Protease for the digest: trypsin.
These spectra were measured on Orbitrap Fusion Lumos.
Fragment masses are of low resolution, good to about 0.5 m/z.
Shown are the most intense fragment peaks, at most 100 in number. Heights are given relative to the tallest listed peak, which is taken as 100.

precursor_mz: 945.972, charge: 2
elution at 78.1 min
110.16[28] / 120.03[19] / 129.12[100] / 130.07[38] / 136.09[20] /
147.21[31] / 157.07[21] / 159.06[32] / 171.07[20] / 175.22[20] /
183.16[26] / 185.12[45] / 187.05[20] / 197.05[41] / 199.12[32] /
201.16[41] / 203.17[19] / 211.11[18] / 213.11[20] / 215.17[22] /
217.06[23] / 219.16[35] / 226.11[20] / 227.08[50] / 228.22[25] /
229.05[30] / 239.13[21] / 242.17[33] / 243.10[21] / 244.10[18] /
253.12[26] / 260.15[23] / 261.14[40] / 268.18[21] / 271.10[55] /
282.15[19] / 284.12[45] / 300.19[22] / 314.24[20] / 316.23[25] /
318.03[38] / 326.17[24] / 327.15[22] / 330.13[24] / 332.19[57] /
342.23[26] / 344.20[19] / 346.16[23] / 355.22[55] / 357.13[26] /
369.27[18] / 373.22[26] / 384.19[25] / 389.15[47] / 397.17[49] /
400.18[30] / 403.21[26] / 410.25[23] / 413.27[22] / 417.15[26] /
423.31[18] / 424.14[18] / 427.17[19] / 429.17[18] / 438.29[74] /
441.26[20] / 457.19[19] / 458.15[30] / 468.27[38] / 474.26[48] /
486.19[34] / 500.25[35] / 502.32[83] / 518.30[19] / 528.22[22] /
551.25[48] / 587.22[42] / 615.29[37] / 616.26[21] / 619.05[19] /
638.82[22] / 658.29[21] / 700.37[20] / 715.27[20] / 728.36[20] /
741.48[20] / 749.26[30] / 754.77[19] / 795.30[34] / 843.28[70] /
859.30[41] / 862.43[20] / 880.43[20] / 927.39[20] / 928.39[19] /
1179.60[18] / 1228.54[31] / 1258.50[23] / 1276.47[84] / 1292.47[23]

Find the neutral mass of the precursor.
Subtract 1.00728 from the m/z and multiply the result by 2: 1889.929 Da.

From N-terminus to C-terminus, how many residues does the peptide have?
Peptide length = 17 residues.

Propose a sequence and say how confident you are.
IAM(+15.99)LGIPPSDMSIDWTK (firm)

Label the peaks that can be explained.
129.12 y1-H2O, 147.21 y1, 157.07 a2, 159.06 immonium W, 185.12 b2, 314.24 b3-H2O, 332.19 b3, 427.17 b4-H2O, 474.26 a5, 502.32 b5, 615.29 b6, 638.82 y11^2+, 749.26 y6, 862.43 y7-H2O, 880.43 y7, 1179.60 y10, 1276.47 y11

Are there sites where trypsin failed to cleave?
Count: 0.

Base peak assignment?
m/z 129.12: y1-H2O, the last residue (K), charge 1+ after loss of water.

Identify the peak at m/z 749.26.
The ion y6 accounts for m/z 749.26: the last 6 residues (SIDWTK), charge 1+.